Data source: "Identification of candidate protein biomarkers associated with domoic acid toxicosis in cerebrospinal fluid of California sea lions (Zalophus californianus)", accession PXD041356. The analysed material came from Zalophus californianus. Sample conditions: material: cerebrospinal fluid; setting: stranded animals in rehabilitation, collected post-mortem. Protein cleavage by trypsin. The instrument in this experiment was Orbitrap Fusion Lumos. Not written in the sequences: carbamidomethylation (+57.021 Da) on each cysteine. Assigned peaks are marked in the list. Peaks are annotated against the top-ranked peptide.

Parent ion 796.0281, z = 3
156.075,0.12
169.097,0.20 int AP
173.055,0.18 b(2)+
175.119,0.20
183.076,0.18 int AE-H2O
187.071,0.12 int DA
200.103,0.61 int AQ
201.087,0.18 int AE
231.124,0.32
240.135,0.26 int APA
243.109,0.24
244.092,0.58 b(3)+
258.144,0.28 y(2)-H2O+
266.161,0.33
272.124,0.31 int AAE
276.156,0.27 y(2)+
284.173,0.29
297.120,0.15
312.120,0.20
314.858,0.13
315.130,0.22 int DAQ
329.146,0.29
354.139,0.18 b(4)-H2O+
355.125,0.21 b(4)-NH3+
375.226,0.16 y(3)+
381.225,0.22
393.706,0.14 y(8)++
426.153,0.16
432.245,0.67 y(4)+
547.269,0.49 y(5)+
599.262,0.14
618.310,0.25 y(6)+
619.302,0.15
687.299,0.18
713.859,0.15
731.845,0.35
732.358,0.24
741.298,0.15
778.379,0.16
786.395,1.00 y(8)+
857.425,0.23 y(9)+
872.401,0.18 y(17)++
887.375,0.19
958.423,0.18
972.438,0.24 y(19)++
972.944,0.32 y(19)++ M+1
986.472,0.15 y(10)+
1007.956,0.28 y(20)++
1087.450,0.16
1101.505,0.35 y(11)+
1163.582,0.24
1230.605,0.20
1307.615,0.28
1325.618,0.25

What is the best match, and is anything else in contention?
GDAQAAEAEANEKDEAPAADGVEK
Reliability: 99%

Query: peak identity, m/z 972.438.
The signal at m/z 972.438 corresponds to y(19)++, namely the last 19 residues (AEAEANEKDEAPAADGVEK), charge 2+.